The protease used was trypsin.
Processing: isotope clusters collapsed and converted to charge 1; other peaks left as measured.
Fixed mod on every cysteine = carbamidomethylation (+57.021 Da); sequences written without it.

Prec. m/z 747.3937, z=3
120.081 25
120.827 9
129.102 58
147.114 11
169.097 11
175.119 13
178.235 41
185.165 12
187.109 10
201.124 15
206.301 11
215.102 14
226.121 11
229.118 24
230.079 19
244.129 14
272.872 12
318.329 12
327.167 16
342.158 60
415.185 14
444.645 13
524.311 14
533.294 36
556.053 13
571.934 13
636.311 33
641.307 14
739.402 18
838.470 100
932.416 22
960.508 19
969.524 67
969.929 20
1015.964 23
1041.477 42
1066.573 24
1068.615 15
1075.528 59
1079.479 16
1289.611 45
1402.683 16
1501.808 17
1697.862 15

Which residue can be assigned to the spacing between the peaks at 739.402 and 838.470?
The distance between the peaks is 99.068, which fits the residue mass of valine (V), 99.068.

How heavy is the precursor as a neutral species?
The expression (m/z − 1.00728) × 3 evaluates to 2239.159 Da.

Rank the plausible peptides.
1. IDADKPVVIDVDDVNVKEEK 99%

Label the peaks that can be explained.
b8 = 838.47 | y9 = 1075.53 | y1-H2O = 129.10 | y11 = 1289.61 | y4 = 533.29 | y11-H2O^2+ = 636.31 | b2 = 229.12 | b10 = 1066.57 | y8 = 960.51 | b7 = 739.40 | y12 = 1402.68 | y15 = 1697.86 | a2 = 201.12 | int DV = 215.10 | int PVVID = 524.31 | int DK = 244.13 | b4 = 415.19 | y1 = 147.11 | int DV-CO = 187.11

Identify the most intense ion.
The signal at m/z 838.470 is annotated b8: the first 8 residues (IDADKPVV), charge 1+.

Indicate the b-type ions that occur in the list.
b2, b4, b7, b8 and b10.

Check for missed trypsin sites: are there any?
missed=1; after K17.